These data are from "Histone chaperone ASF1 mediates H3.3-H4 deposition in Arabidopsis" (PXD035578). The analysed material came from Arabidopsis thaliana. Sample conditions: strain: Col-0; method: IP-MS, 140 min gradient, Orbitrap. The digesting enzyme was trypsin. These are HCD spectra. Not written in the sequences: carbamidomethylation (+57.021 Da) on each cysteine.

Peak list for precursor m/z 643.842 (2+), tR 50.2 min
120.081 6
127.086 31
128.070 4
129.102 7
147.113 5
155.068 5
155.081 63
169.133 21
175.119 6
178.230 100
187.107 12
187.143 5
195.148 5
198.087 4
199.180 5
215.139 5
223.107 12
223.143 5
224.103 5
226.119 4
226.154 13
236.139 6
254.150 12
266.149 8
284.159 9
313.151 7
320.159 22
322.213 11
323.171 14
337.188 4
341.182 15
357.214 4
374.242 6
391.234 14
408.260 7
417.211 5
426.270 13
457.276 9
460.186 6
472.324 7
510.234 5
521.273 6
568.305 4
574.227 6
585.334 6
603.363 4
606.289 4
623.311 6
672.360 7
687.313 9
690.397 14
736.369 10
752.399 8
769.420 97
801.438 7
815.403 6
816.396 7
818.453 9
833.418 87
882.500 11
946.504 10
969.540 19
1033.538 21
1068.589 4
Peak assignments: {"127.086": "a_2", "129.102": "y_1-H2O", "147.113": "y_1", "155.081": "b_2", "226.154": "a_3", "236.139": "b_3-H2O", "254.150": "b_3", "266.149": "internal PVS-H2O", "284.159": "internal PVS", "313.151": "internal PSQ", "323.171": "b_4-H2O", "341.182": "b_4", "357.214": "y_3-NH3", "374.242": "y_3", "417.211": "y_7^2+", "457.276": "y_4-CH4SO", "460.186": "internal PSQM(+15.99)", "521.273": "y_4", "574.227": "internal PSQM(+15.99)N", "585.334": "y_5-CH4SO", "687.313": "internal PSQM(+15.99)NL", "736.369": "y_6", "769.420": "y_7-CH4SO", "815.403": "y_7-H2O", "816.396": "y_7-NH3", "833.418": "y_7", "882.500": "y_8-CH4SO", "946.504": "y_8", "969.540": "y_9-CH4SO", "1033.538": "y_9"}
Proposed peptides: {"GPVSLPSQM(+15.99)NLK": 0.99}
Molecular formula: C55H95N15O18S
Theoretical neutral mass: 1285.6700 Da
Matched intensity: 59%
Residues whose order the peaks leave open: G1-P2, S7-Q8, N10-L11